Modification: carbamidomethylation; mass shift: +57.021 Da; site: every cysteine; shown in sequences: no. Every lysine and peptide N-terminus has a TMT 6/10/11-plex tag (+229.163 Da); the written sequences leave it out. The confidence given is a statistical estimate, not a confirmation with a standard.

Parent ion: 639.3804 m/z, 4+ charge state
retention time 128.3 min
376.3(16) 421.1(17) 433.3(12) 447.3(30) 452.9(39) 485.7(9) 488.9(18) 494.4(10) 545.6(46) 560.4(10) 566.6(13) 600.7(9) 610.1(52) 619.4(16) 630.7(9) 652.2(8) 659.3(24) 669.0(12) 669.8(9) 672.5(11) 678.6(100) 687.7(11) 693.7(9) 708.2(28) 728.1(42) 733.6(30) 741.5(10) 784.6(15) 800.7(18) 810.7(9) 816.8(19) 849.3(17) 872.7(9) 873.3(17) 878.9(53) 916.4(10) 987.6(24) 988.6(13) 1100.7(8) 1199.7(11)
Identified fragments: 376.3 [y1 +K]; 433.3 [y2 +G]; 619.4 [y4 +GE]; 488.9 [y5^2 +K]; 545.6 [y6^2 +L]; 610.1 [y7^2 +E]; 678.6 [y8^2 +H]; 452.9 [y8^3]; 728.1 [y9^2 +V]; 784.6 [y10^2 +I]; 849.3 [y11^2 +E]; 566.6 [y11^3]; 672.5 [b4]; 987.6 [b7 +SVE]; 1100.7 [b8 +I]; 1199.7 [b9 +V]; 600.7 [b9^2]; 669.0 [b10^2 +H]; 733.6 [b11^2 +E]; 708.2 [b15^3]; 741.5 [b5-H2O]; 988.6 [b7 isotope]
Rank 1: DTLLSVEIVHELKGEGK
Certainty: very high, 99%
Modified residues: only the fixed ones; Elemental formula: C106[13C]12H199N24[15N]3O34; Calculated mass: 2553.4986 Da; Backbone bonds with an ion: 11 of 16; Protein: Cap-specific mRNA (nucleoside-2'-O-)-methyltransferase 1 (CMTR1, Q8N1G2); Protein positions: 634-650; Taxon: Homo sapiens; Precursor neutral mass: 2553.492 Da; Stretches of unproven order: D1-L4, S5-V6, G14-E15

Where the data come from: Organism(s): Homo sapiens. For digestion, trypsin was used. Instrument used: Orbitrap Fusion Lumos. Fragmentation used: CID. Expect fragment mass errors of up to 0.5 m/z.